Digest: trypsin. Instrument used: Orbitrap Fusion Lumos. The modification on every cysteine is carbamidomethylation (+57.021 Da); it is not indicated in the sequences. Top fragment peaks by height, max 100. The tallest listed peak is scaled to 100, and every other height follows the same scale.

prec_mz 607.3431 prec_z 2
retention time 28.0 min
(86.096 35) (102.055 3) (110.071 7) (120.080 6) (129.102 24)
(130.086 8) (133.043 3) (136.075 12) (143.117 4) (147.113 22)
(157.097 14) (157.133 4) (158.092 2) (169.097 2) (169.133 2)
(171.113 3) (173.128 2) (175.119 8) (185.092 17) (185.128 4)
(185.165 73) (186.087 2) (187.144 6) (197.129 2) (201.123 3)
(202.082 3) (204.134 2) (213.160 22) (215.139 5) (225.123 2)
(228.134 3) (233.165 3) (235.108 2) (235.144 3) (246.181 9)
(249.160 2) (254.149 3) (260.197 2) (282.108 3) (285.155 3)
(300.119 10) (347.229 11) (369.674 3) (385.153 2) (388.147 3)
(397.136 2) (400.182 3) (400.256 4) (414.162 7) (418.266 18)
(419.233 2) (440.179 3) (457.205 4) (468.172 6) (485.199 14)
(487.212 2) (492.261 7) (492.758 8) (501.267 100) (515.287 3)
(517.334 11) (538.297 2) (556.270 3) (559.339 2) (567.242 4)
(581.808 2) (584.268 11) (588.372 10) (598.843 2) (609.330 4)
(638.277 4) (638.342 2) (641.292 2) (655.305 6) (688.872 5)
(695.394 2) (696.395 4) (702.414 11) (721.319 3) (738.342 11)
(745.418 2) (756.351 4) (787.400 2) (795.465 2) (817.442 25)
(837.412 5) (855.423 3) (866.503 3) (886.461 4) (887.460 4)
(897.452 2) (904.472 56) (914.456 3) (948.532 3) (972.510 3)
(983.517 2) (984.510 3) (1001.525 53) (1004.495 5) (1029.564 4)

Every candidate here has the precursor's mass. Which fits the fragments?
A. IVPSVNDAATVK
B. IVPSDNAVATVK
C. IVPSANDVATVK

Option B. Totals of matched b and y ions: 9 for A, 12 for B and 10 for C.

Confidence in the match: secure, 99%
Explained peaks: 147.113 is y1 +K, 246.181 is y2 +V, 347.229 is y3 +T, 418.266 is y4 +A, 517.334 is y5 +V, 588.372 is y6 +A, 702.414 is y7 +N, 817.442 is y8 +D, 904.472 is y9 +S, 1001.525 is y10 +P, 501.267 is y10++, 213.160 is b2 +IV, 129.102 is y1-H2O, 130.086 is y1-NH3, 400.256 is y4-H2O, 886.461 is y9-H2O, 983.517 is y10-H2O, 492.261 is y10-H2O++, 492.758 is y10-NH3++, 185.165 is a2, 143.117 is int. AV-CO, 157.097 is int. PS-CO, 158.092 is int. NA-CO, 169.133 is int. VP-CO, 171.113 is int. AV, 173.128 is int. TV-CO, 185.092 is int. PS, 186.087 is int. NA, 197.129 is int. VP, 201.123 is int. TV, 282.108 is int. PSD-H2O, 285.155 is int. NAV, 300.119 is int. PSD, 388.147 is int. SDNA, 400.182 is int. DNAV, 414.162 is int. PSDN, 485.199 is int. PSDNA, 584.268 is int. PSDNAV, 86.096 is immonium L/I, 887.460 is y9-H2O 13C